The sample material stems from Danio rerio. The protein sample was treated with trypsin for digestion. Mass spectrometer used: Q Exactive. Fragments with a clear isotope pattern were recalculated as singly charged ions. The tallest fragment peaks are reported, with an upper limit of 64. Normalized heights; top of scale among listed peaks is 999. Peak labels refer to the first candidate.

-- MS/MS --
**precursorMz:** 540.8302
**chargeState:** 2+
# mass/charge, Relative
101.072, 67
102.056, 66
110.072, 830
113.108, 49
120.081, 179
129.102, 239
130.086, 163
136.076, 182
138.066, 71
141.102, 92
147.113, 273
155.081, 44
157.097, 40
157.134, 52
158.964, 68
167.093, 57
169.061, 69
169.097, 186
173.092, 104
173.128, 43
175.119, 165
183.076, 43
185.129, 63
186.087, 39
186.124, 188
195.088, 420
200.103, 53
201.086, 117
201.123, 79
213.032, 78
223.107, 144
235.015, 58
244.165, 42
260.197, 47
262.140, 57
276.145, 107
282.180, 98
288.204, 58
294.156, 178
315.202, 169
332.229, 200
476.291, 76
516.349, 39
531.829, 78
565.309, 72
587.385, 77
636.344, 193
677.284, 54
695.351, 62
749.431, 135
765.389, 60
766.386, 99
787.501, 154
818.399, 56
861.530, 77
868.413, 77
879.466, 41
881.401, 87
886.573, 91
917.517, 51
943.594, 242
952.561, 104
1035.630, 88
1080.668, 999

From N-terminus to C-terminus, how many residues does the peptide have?
Peptide length = 10 residues.

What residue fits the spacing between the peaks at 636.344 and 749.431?
That is a gap of 113.087, so it matches leucine or isoleucine (L/I) (residue mass 113.084).

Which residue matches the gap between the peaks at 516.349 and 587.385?
A difference of 71.036 is observed; it matches alanine (A), residue mass 71.037.

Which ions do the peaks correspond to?
y1 +K	147.113
y2 +K(cam)	332.229
y4 +AL	516.349
y5 +A	587.385
y7 +SL	787.501
y8 +V	886.573
y9 +G	943.594
b2 +HG	195.088
b3 +V	294.156
b6 +SLA	565.309
b7 +A	636.344
b8 +L	749.431
y1-H2O	129.102
y1-NH3	130.086
y2-NH3	315.202
b3-H2O	276.145
b9-NH3	917.517
a2	167.093
precursor-H2O++	531.829
int. GV	157.097
int. LA-CO	157.134
int. SL-CO	173.128
int. LA	185.129
int. SL	201.123
H immonium	110.072

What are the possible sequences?
HGVSLAALK(cam)K
Assignment confidence: 90%
Other candidates: none in contention

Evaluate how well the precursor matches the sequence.
theoretical_mz=540.8298; error=+0.7 ppm.

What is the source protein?
Histone H1-like (LOC141374966, A0AC58IZ23), residues 46 to 55 (not unique: other genes encoding it, 7).

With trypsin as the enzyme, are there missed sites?
None.